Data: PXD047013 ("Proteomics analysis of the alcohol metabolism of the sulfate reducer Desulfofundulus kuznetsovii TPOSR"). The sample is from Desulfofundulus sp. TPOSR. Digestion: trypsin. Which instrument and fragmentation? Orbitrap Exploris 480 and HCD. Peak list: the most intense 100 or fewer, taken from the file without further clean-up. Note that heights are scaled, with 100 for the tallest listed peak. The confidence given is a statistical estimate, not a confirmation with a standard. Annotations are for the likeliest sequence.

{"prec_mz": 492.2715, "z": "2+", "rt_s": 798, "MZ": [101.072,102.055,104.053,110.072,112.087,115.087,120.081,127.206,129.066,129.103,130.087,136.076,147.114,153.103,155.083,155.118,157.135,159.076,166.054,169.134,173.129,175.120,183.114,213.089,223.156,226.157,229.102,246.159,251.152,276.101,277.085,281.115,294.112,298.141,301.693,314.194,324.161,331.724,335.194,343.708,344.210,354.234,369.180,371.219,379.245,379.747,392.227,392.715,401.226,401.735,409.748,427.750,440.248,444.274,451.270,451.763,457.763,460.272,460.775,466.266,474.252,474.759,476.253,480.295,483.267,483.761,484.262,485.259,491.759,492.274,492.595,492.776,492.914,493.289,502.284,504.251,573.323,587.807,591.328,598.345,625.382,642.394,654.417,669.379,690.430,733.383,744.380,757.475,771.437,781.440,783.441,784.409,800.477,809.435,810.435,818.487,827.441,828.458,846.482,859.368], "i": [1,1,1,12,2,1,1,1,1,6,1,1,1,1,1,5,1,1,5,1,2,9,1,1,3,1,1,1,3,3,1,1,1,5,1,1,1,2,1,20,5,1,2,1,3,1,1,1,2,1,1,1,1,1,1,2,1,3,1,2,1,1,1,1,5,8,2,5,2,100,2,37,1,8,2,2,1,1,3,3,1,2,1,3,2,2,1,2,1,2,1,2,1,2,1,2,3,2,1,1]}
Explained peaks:
m/z 166.054: y1 +M[+15.9949]
m/z 294.112: y2 +Q
m/z 504.251: y4 +PL
m/z 733.383: y6 +KT
m/z 846.482: y7 +L
m/z 251.152: b2 +HL
m/z 379.245: b3 +K
m/z 480.295: b4 +T
m/z 690.430: b6 +PL
m/z 818.487: b7 +Q
m/z 409.748: b7++
m/z 102.055: y1-CH4SO
m/z 276.101: y2-H2O
m/z 277.085: y2-NH3
m/z 440.248: y4-CH4SO
m/z 828.458: y7-H2O
m/z 800.477: b7-H2O
m/z 223.156: a2
m/z 460.272: p-CH4SO++
m/z 483.267: p-H2O++
m/z 483.761: p-NH3++
m/z 492.274: p++
m/z 101.072: Q immonium
m/z 104.053: M immonium
m/z 110.072: H immonium
m/z 460.775: p-CH4SO++ isotope
m/z 484.262: p-NH3++ isotope
m/z 492.776: p++ isotope
Assignment: HLKTPLQM[+15.9949] [almost certain]
PTMs: oxidation on M8
Elemental formula: C43H74N12O12S
Theoretical neutral mass: 982.5270 Da
Backbone bonds with an ion: 6 of 7
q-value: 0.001
Order not shown by the fragments: P5-L6